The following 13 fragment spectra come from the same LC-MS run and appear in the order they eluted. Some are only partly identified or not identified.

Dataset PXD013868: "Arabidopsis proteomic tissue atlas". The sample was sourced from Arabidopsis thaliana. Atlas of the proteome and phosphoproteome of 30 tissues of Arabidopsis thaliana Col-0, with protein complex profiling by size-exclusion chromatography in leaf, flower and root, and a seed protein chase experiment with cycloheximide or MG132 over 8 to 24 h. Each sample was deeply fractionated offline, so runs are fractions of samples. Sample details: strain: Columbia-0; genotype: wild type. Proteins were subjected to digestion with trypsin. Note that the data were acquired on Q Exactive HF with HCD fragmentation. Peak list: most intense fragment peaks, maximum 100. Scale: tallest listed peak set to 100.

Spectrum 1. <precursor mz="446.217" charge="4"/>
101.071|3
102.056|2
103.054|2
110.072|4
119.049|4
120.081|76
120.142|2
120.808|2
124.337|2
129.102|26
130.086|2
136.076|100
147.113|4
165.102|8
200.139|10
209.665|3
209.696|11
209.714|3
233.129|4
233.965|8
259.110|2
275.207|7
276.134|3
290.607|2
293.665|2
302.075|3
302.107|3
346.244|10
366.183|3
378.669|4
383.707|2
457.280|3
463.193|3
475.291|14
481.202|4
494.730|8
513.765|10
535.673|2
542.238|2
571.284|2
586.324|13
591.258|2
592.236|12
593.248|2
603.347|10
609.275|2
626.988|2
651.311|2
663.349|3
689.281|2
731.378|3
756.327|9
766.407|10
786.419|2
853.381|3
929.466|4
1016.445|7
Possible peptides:
* FQEHVDPYYQEAKK - very strong, 99%
Identified fragments:
ion	m/z
imm Q	101.071
imm E	102.056
imm H	110.072
imm F	120.081
y1-H2O	129.102
y1-NH3	130.086
imm Y	136.076
y1	147.113
internal AK	200.139
b2-NH3	259.110
y2	275.207
b2	276.134
y5-NH3++	293.665
y3	346.244
b6++	378.669
y6++	383.707
y4-H2O	457.280
y4	475.291
internal EHVD	481.202
y8++	513.765
b4	542.238
y9++	571.284
y5-NH3	586.324
y5	603.347
b6	756.327
y6	766.407
b7	853.381
y7	929.466
b8	1016.445

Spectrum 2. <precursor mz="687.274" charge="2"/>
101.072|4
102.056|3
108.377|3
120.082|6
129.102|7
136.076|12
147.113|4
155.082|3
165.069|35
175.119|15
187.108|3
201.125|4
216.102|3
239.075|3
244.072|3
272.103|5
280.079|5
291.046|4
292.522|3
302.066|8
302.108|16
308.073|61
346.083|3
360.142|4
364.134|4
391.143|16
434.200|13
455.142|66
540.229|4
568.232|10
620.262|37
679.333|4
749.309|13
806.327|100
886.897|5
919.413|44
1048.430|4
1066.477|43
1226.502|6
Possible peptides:
* M[Oxidation]C[Carbamidomethyl]FLGEGEGSDR - very strong, 99%
Identified fragments:
ion	m/z
imm E	102.056
imm F	120.082
y1	175.119
a2	280.079
b2	308.073
b3-CH4SO	391.143
y4	434.200
b3	455.142
a4	540.229
b4	568.232
y6	620.262
y7	749.309
y8	806.327
y9	919.413
y10	1066.477
y11	1226.502

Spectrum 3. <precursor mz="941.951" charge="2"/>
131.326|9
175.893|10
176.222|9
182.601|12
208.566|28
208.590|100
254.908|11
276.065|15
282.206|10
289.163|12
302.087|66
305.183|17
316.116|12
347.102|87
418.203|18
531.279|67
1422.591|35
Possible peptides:
* GEEIDKETYSSIPETGK - weak, 60%
Identified fragments:
ion	m/z
y3	305.183
b3	316.116
y5	531.279

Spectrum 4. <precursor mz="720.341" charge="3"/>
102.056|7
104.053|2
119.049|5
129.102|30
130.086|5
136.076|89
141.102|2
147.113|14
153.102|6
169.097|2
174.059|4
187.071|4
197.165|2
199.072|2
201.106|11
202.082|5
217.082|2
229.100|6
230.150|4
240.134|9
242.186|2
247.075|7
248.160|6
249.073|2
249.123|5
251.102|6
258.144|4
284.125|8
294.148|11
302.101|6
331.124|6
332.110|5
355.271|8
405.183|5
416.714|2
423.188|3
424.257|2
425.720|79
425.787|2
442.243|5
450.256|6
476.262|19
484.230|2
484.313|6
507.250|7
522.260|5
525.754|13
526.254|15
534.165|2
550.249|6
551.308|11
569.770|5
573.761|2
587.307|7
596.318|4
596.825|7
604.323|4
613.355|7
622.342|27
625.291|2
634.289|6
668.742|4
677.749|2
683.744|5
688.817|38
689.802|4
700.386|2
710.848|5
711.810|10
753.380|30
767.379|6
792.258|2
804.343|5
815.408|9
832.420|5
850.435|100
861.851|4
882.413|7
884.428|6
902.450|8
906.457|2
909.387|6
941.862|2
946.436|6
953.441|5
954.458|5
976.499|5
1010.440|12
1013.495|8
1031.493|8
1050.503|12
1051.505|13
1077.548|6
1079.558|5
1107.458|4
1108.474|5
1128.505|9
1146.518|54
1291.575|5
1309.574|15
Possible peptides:
* KIIEESDSEDYPMATTTTK - very strong, 99%
Identified fragments:
ion	m/z
imm E	102.056
imm M	104.053
y1-H2O	129.102
y1-NH3	130.086
imm Y	136.076
y1	147.113
internal ES-H2O	199.072
internal PM-CO	201.106
internal ES	217.082
internal PM	229.100
y2-H2O	230.150
b2	242.186
y2	248.160
internal ESD	332.110
b3	355.271
internal MATT	405.183
y8-H2O++	416.714
y8++	425.720
y4	450.256
b4	484.313
y9++	507.250
y5	551.308
b10++	573.761
y6-H2O	604.323
b5	613.355
y6	622.342
b6	700.386
y7	753.380
b7	815.408
y8-H2O	832.420
y8	850.435
b8-H2O	884.428
b8	902.450
y9	1013.495
b9	1031.493
b10	1146.518
b11-H2O	1291.575
b11	1309.574

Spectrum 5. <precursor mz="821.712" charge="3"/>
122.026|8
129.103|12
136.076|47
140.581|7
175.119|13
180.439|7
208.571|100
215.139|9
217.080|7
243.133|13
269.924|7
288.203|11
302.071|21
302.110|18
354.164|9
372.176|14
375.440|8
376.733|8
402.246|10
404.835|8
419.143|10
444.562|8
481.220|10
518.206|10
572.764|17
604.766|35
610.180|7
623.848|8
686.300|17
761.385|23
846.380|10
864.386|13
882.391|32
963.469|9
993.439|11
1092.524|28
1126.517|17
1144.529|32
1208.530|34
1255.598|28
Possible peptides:
* HDLESAQTPLYPM[Oxidation]M[Oxidation]SESPELR - strong, 90%
Identified fragments:
ion	m/z
imm Y	136.076
y1	175.119
y2	288.203
b9-H2O++	481.220
y10++	604.766
y11++	686.300
b8-H2O	864.386
b8	882.391
b10	1092.524
y10-CH4SO	1144.529
y10	1208.530
b11	1255.598

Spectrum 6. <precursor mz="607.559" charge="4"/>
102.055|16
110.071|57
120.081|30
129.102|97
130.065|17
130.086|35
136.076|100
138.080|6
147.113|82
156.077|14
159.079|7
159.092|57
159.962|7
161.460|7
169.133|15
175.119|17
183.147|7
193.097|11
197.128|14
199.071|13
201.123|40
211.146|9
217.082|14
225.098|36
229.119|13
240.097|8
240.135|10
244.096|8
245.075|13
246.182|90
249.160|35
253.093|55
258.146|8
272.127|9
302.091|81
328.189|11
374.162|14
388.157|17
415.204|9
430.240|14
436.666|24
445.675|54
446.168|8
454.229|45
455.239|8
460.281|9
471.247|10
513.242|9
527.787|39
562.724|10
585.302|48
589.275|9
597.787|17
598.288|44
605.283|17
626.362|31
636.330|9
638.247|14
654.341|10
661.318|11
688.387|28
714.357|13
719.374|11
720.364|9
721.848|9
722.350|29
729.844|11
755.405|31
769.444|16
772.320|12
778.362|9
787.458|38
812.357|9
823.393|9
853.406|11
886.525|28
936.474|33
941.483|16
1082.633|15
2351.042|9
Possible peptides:
* DHQEAGHDPTEKPVVVDLVDVK - very strong, 99%
Identified fragments:
ion	m/z
imm E	102.055
imm H	110.071
y1-H2O	129.102
y1-NH3	130.086
y1	147.113
a2	225.098
y2	246.182
b2	253.093
internal VDL	328.189
b7++	388.157
b8-H2O++	436.666
b8++	445.675
y4	460.281
b6	638.247
y6	688.387
y14++	769.444
y7	787.458
y8	886.525
y10	1082.633

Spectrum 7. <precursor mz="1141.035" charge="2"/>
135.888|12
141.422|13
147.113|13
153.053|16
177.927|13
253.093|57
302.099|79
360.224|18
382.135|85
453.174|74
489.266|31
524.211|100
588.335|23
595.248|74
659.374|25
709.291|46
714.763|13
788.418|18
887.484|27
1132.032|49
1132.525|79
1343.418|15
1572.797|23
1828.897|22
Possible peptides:
* DHEAAANGNTEANVVEAVENVK - very strong, 99%
Identified fragments:
ion	m/z
y1	147.113
b2	253.093
y3	360.224
b3	382.135
b4	453.174
y4	489.266
b5	524.211
y5	588.335
b6	595.248
y6	659.374
b7	709.291
y7	788.418
y8	887.484
precursor-H2O++	1132.032
precursor-NH3++	1132.525
y15	1572.797
y18	1828.897

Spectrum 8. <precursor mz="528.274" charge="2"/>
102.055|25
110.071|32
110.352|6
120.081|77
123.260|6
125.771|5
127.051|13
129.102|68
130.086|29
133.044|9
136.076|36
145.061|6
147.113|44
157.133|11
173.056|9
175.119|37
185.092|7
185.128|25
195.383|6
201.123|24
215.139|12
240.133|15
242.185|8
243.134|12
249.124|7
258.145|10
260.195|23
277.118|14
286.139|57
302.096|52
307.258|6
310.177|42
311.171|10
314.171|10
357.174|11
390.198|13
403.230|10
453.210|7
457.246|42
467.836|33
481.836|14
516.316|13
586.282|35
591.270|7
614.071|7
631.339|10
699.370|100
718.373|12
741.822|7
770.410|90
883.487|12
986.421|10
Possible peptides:
* GDLALEFYK - very strong, 99%
Identified fragments:
ion	m/z
imm E	102.055
imm F	120.081
y1-H2O	129.102
y1-NH3	130.086
imm Y	136.076
a2	145.061
y1	147.113
internal LA-CO	157.133
b2	173.056
internal LA	185.128
internal LE-CO	215.139
internal LE	243.134
internal EF-CO	249.124
a3	258.145
internal EF	277.118
b3	286.139
y2	310.177
internal ALE	314.171
b4	357.174
y3	457.246
y4	586.282
y5	699.370
y6	770.410
y7	883.487

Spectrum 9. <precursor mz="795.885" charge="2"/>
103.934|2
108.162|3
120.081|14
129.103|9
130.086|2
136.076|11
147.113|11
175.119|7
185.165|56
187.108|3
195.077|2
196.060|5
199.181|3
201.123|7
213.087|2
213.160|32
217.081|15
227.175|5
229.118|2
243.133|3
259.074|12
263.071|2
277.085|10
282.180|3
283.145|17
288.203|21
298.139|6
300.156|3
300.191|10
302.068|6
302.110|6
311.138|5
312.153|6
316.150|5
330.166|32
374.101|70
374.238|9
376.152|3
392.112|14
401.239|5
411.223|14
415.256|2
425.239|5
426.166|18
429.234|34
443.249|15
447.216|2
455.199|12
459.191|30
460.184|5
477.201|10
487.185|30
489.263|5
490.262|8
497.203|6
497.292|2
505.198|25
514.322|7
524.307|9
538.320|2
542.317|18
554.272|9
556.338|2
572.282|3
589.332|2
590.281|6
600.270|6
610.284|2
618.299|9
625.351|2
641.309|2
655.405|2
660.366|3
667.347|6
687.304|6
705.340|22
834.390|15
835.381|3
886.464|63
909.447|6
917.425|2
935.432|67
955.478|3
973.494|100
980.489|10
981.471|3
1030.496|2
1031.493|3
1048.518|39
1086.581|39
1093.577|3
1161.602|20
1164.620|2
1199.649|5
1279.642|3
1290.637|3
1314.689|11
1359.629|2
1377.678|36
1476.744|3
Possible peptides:
* EM[Oxidation]DLISPEAVSDLR - very strong, 99%
Identified fragments:
ion	m/z
y1	175.119
b2-CH4SO	213.087
b2-H2O	259.074
b2	277.085
y2	288.203
internal PEA	298.139
internal EAV	300.156
internal SDL	316.150
b3-H2O	374.101
internal M[Oxidation]DL	376.152
b3	392.112
a4	477.201
b4-H2O	487.185
y4	490.262
b4	505.198
y5	589.332
b5-H2O	600.270
b6-CH4SO	641.309
y6	660.366
b6-H2O	687.304
y8	886.464
y9-H2O	955.478
y9	973.494
y10	1086.581
y12	1314.689
Likely interfering peptide: IVSELITESEDNLK (2+, m/z 795.42): y1 147.113, b2 213.160, b3 300.191, y3 374.238, b4 429.234, y4 489.263, b5 542.317, b6 655.405, y6 705.340, y8 935.432, y9 1048.518, y10 1161.602, y11 1290.637, y12 1377.678, y13 1476.744

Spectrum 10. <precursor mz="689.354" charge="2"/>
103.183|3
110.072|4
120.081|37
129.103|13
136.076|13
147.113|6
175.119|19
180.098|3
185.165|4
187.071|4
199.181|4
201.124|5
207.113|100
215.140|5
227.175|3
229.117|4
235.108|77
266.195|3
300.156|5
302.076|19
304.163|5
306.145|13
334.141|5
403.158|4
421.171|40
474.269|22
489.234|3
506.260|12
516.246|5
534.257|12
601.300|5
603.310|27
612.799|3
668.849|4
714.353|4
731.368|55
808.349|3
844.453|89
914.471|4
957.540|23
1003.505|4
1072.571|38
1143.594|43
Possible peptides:
* SFADILQEGLER - very strong, 99%
Identified fragments:
ion	m/z
imm F	120.081
y1	175.119
internal AD	187.071
internal IL-CO	199.181
internal DI-CO	201.124
a2	207.113
internal IL	227.175
internal DI	229.117
b2	235.108
internal ADI	300.156
y2	304.163
b3	306.145
internal FAD	334.141
b4-H2O	403.158
b4	421.171
y4	474.269
a5	506.260
b5-H2O	516.246
b5	534.257
y5	603.310
y6	731.368
y7	844.453
y8	957.540
y9	1072.571
y10	1143.594

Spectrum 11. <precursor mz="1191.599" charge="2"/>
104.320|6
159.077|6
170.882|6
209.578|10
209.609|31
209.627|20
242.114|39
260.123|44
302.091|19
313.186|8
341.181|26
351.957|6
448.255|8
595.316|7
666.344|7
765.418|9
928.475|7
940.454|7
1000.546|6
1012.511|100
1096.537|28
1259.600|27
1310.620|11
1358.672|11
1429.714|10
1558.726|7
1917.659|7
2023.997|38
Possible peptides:
* SATVPGPTIEAVYGVDTYVTWR - strong, 90%
Identified fragments:
ion	m/z
b2	159.077
b3-H2O	242.114
b3	260.123
b4-H2O	341.181
y7	940.454
y18++	1012.511
y9	1096.537
y10	1259.600
y11	1358.672
y12	1429.714
y13	1558.726
y18	2023.997

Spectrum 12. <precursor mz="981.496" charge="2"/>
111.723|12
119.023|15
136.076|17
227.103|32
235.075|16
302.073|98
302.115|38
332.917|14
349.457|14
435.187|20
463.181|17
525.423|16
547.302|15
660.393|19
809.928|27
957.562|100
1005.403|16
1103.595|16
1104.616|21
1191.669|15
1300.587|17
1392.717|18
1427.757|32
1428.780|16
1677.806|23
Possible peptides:
* DLDPESNSFPVTLADLTK - strong, 90%
Identified fragments:
ion	m/z
y5	547.302
y6	660.393
y15++	809.928
y9	957.562
b9	1005.403
y10	1104.616
y11	1191.669
y13	1392.717

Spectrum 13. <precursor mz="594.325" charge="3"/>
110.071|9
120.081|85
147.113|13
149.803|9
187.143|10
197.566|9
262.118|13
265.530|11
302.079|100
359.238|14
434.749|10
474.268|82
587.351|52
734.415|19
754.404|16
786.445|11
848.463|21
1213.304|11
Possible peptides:
* SDKLQTLFNFIDIAR - strong, 90%
Identified fragments:
ion	m/z
imm F	120.081
internal FN	262.118
y3	359.238
y4	474.268
y5	587.351
y6	734.415
b7	786.445
y7	848.463